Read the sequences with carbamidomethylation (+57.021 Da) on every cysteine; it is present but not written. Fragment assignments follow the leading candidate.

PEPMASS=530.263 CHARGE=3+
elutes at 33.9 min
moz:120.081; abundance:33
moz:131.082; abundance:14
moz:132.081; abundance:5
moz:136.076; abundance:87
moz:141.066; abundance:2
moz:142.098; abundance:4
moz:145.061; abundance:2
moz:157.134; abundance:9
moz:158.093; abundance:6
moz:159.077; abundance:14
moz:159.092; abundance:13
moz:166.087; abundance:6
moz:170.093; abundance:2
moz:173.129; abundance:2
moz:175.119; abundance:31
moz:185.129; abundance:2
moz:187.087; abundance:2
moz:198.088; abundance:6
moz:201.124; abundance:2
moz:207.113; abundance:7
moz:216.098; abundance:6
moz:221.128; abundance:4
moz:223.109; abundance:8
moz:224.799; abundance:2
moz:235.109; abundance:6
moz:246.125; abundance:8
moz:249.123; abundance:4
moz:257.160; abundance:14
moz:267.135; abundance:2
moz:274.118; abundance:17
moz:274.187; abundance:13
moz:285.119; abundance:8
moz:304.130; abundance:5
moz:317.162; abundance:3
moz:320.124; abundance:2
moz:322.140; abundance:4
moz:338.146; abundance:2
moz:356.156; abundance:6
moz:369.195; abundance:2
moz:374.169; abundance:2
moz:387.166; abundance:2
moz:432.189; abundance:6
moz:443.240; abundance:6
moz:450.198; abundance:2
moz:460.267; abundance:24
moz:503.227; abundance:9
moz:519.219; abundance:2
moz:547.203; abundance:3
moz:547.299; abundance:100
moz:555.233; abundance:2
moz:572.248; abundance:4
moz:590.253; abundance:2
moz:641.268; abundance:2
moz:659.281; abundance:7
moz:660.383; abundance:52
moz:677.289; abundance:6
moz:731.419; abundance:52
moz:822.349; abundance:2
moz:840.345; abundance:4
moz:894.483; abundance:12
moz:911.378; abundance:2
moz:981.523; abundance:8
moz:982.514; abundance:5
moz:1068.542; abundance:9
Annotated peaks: y1+ +R = 175.119 | y2+ +V = 274.187 | y3+ +W = 460.267 | y4+ +S = 547.299 | y5+ +I = 660.383 | y6+ +A = 731.419 | y7+ +Y = 894.483 | y8+ +S = 981.523 | y9+ +S = 1068.542 | b2+ +AS = 159.077 | b3+ +G = 216.098 | b5+ +GT = 374.169 | y1-NH3+ = 158.093 | y2-NH3+ = 257.160 | y3-NH3+ = 443.240 | b2-H2O+ = 141.066 | b3-H2O+ = 198.088 | b5-H2O+ = 356.156 | b6-H2O+ = 503.227 | b7-H2O+ = 590.253 | b8-H2O+ = 677.289 | b9-H2O+ = 840.345 | a2+ = 131.082 | int SG = 145.061 | int AI-CO = 157.134 | int IS-CO = 173.129 | int AI = 185.129 | int IS = 201.124 | int FS-CO = 207.113 | int TF-CO = 221.128 | int FS = 235.109 | int SW-CO = 246.125 | int TF = 249.123 | int SW = 274.118 | int FSS-H2O = 304.130 | int FSS = 322.140 | imm. F = 120.081 | imm. Y = 136.076 | imm. W = 159.092
Proposed sequence: ASGGTFSSYAISWVR (0.99)
Mods: none; Formula: C72H105N19O22; Calculated monoisotopic mass: 1587.7682 Da; Matched intensity: 87%; Precursor neutral mass: 1587.767 Da

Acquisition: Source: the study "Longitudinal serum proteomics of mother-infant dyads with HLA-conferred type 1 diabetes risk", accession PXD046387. Species: Homo sapiens. Experimental condition: material: serum; clinical group: HLA-conferred type 1 diabetes risk. The digest was prepared with trypsin. Instrument: Q Exactive HF (fragmentation by HCD).